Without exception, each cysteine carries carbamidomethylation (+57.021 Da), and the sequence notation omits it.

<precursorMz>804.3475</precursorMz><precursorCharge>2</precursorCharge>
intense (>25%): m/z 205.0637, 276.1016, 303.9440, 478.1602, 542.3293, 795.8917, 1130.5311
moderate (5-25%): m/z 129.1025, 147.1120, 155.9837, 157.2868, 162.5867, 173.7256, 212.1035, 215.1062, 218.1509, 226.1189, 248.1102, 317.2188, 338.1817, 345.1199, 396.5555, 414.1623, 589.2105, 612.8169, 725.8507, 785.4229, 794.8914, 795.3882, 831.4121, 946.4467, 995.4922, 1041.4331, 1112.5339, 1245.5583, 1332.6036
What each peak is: [(147.1120, "y1 +K"), (218.1509, "y2 +A"), (317.2188, "y3 +V"), (542.3293, "y5 +PQ"), (831.4121, "y8 +SSD"), (946.4467, "y9 +D"), (1130.5311, "y11 +PS"), (1245.5583, "y12 +D"), (1332.6036, "y13 +S"), (205.0637, "b2 +M[+15.9949]G"), (276.1016, "b3 +A"), (478.1602, "b5 +SD"), (129.1025, "y1-H2O"), (212.1035, "b3-CH4SO"), (345.1199, "b4-H2O"), (414.1623, "b5-CH4SO"), (226.1189, "int PQ"), (589.2105, "int PSDSSD")]
Likeliest peptide: M[+15.9949]GASDPSDSSDPQVAK
Conf.: confident, 99%
Chemical formula: C63H102N18O29S
Calculated mass: 1606.6781 Da
Mass error: +1.5 ppm
Explained intensity: 69%
Cleavages seen: 10 of 15
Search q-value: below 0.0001
Taxon: Mus musculus
Order not shown by the fragments: M1-G2, P6-S7, S9-D11, P12-Q13

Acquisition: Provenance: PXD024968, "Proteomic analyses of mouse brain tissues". The specimen is from Mus musculus. Digestion: trypsin. Recorded with HCD fragmentation (instrument: Q Exactive HF).